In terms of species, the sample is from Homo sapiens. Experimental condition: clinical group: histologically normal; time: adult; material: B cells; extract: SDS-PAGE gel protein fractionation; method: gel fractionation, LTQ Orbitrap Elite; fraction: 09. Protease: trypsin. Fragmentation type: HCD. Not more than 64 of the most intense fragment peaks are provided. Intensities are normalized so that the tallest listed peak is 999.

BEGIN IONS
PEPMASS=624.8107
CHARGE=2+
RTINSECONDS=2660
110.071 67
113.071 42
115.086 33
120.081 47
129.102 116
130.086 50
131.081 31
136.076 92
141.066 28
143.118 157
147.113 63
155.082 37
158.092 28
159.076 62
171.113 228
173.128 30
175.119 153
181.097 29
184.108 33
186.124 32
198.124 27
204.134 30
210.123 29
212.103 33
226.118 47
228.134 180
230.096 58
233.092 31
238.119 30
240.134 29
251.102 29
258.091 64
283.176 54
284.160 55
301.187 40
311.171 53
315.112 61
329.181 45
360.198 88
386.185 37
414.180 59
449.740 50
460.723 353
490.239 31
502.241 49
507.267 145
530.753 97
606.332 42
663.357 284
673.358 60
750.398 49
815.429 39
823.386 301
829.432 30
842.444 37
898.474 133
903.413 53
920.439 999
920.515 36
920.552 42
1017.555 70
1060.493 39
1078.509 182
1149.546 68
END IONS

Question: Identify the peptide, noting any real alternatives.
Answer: VAGTPC[Carbamidomethyl]GVFGQR, probability 99%

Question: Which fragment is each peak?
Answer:
m/z 920.439: y8
m/z 460.723: y8²⁺
m/z 823.386: y7
m/z 663.357: y6
m/z 171.113: b2
m/z 1078.509: y10
m/z 228.134: b3
m/z 143.118: a2
m/z 175.119: y1
m/z 507.267: y4
m/z 530.753: y10-H2O²⁺
m/z 360.198: y3
m/z 1149.546: y11
m/z 258.091: PC[Carbamidomethyl] internal
m/z 159.076: GT internal
m/z 315.112: PC[Carbamidomethyl]G internal
m/z 414.180: PC[Carbamidomethyl]GV internal
m/z 230.096: PC[Carbamidomethyl]-CO internal
m/z 311.171: b4-H2O
m/z 903.413: y8-NH3
m/z 502.241: y9-H2O²⁺
m/z 120.081: F immonium
m/z 329.181: b4
m/z 606.332: y5
m/z 301.187: a4
m/z 1060.493: y10-H2O
m/z 131.081: GT-CO internal
m/z 490.239: y4-NH3
m/z 210.123: b3-H2O
m/z 141.066: GT-H2O internal
m/z 158.092: y1-NH3

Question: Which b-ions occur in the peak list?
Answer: b2, b3 and b4.

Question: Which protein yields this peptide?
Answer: Rho GTPase-activating protein 25 (ARHGAP25, P42331), residues 149 to 160.

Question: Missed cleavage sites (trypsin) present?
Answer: Zero.